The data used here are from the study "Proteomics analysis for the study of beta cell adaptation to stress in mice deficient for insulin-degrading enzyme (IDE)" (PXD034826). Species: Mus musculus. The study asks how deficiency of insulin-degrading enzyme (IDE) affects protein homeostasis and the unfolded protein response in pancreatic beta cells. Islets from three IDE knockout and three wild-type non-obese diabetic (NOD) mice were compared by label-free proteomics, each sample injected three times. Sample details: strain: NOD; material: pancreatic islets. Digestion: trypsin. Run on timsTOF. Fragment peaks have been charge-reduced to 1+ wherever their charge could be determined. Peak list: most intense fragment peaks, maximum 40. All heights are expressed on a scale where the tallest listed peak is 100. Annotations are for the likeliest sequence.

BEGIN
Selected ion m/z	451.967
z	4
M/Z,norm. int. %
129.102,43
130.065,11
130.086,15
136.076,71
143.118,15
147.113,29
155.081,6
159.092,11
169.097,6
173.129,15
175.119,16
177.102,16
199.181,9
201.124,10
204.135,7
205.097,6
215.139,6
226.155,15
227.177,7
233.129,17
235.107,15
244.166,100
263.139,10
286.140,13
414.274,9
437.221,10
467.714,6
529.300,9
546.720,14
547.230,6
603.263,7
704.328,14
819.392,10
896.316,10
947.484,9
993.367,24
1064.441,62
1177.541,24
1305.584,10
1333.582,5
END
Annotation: {"y1-H2O": 129.10, "y1-NH3": 130.09, "Y immonium": 136.08, "y1": 147.11, "int(GP)": 155.08, "a2": 177.10, "b2": 205.10, "y2-H2O": 226.16, "y2": 244.17, "int(GLD)": 286.14, "y5": 529.30, "b7": 896.32, "b8": 993.37, "a12": 1305.58, "b12": 1333.58}
Matches:
1. FGPYYTEPVIAGLDPK and a calcium ion in place of two protons (+37.947 Da), position not fixed by the fragments (40%)
Neutral mass: 1803.839 Da